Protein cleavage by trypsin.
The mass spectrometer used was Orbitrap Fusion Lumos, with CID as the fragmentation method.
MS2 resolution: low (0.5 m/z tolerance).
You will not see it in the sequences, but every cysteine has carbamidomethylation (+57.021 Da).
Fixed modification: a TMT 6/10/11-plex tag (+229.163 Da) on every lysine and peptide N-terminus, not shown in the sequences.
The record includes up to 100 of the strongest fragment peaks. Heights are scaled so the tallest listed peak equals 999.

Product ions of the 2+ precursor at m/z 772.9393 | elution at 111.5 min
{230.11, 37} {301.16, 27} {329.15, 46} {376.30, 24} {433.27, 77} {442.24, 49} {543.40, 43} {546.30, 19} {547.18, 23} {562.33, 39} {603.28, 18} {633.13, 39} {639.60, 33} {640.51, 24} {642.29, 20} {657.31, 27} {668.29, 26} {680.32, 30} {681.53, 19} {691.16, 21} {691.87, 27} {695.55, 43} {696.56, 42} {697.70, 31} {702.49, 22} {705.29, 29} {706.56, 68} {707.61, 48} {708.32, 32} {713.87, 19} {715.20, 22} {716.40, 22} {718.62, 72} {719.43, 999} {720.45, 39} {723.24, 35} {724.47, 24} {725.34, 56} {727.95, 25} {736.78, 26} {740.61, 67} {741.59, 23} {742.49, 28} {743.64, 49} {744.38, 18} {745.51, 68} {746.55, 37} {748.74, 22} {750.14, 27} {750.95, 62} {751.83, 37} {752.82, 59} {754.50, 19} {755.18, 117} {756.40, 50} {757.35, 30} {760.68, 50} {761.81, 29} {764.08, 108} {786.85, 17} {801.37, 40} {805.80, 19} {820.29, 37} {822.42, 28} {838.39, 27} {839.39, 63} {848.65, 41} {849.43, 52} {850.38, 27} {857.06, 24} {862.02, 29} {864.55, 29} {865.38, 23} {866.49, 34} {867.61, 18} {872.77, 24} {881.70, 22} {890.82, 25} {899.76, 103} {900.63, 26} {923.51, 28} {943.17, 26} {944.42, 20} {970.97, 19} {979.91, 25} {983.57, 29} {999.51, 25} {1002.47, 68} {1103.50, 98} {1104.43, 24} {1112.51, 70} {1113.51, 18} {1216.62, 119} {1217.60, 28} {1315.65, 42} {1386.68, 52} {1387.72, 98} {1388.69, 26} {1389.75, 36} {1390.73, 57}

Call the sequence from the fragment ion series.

The neutral mass of the precursor (m/z 772.9393, 2+) is 1543.864 Da.

Start at 19.018 (water plus a proton) and follow the y series from the C-terminus:
y1 376.30: +357.28 = K(+229.16)
y2 433.27: +56.97 = G
y3 562.33: +129.06 = E
y4 725.34: +163.01 = Y
y5 839.39: +114.05 = N
y6 1002.47: +163.08 = Y
y7 1103.50: +101.03 = T
y8 1216.62: +113.12 = L/I
Going from the last y ion to the whole peptide (MH+): 328.25 = V with the terminal +229.16

b ladder (N-terminus first), start = proton (1.007):
b1 329.15: +328.14 = V with the terminal +229.16
b2 442.24: +113.09 = L/I
b3 543.40: +101.16 = T
b ion 983.57: +440.17 = an open gap
b ion 1112.51: +128.94 = E
Last b ion to whole peptide (MH+, less water): 414.35 = perhaps G + K(+229.16) (order unknown)

Record: peptide VLTYNYEGK, matched; mass 1543.865 Da, calculated. These steps cannot tell L from I.

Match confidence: high
Marked peaks: 1216.62 y8+, 764.08 precursor-H2O++, 1103.50 y7+, 433.27 y2+, 1112.51 b7+, 1002.47 y6+, 839.39 y5+, 725.34 y4+, 442.24 b2+, 329.15 b1+, 543.40 b3+, 562.33 y3+, 708.32 y4-NH3+, 983.57 b6+, 1217.60 y8+ iso1, 301.16 a1+, 1104.43 y7+ iso1, 376.30 y1+, 1113.51 b7+ iso1